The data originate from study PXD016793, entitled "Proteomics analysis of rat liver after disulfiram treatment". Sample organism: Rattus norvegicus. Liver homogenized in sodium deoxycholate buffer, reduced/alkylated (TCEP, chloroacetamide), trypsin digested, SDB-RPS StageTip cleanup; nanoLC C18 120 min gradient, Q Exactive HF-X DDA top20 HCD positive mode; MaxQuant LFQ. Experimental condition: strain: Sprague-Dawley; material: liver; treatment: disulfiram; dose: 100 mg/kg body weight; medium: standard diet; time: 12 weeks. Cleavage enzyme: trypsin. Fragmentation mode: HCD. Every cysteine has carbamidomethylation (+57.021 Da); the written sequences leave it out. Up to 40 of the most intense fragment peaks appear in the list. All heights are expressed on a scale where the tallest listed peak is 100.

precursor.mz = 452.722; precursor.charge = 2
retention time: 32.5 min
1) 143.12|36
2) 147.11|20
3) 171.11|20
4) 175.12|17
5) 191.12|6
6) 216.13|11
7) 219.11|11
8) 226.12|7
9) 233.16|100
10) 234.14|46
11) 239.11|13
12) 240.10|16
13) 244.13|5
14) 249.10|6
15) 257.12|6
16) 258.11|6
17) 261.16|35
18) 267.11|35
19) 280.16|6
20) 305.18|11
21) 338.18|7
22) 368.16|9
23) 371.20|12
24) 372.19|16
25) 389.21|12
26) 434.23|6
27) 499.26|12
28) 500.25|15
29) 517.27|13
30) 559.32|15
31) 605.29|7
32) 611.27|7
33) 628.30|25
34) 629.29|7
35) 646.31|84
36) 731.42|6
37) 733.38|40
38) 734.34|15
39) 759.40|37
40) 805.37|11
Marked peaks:
mz,ion
175.12,y1
605.29,y5
805.37,y7
171.11,b2
500.25,y4-18
143.12,a2
Best match: VAESDLDR
P(correct): 99%
Elemental formula: C36H61N11O16 | Bond coverage: 4 of 7 | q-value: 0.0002 | Organism: Rattus norvegicus | Measured neutral mass: 903.429 Da | Order taken from the database: S4-D7